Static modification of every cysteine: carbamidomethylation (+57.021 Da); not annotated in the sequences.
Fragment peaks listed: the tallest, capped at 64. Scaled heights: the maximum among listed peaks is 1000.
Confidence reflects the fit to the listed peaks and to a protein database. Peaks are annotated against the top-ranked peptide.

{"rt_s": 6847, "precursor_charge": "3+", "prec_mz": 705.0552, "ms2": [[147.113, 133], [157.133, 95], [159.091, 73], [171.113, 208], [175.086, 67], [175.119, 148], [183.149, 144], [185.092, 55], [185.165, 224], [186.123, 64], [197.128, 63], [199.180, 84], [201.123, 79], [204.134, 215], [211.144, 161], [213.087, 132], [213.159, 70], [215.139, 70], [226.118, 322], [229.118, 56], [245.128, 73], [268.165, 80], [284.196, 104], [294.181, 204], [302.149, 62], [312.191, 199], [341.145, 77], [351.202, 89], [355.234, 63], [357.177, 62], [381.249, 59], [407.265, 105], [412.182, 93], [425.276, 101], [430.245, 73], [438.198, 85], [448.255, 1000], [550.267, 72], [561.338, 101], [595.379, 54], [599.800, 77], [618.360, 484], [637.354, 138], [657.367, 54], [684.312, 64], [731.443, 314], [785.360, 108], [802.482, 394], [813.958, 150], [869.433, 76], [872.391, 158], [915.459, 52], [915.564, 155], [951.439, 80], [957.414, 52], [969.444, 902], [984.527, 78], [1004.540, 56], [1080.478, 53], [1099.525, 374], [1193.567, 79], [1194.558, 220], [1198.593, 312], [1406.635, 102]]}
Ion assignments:
y1 +K: 147.113
y2 +G: 204.134
y3 +F: 351.202
y4 +P: 448.255
y5 +L: 561.338
y6 +G: 618.360
y7 +L: 731.443
y8 +A: 802.482
y9 +I: 915.564
b8: 869.433
b10 +TE: 1099.525
b10^2+: 550.267
b11 +V: 1198.593
b11^2+: 599.800
y2-H2O: 186.123
y4-H2O: 430.245
y19-NH3^2+: 984.527
internal GLP: 268.165
internal VIA: 284.196
internal PFG: 302.149
internal PNE: 341.145
internal IALG: 355.234
internal LGLP: 381.249
internal PNEA: 412.182
Possible sequences:
  KLPNEASETEVIALGLPFGK (confidence 99%)
Chemical formula: C96H157N23O30 | Monoisotopic mass: 2112.1467 Da | Mass error: -1.4 ppm | Cleavages seen: 11 of 19 | Source protein: RRM domain-containing protein (LOC127369160, A0A8C4E3B1) | Neutral mass: 2112.144 Da | Residues whose order the peaks leave open: K1-E8, T9-E10

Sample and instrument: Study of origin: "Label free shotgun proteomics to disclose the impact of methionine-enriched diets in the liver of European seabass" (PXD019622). The sample is from Dicentrarchus labrax. Recorded for this sample: material: liver; time: 85 days of feeding. Proteolysis was carried out with trypsin. Mass spectrometer: Q Exactive.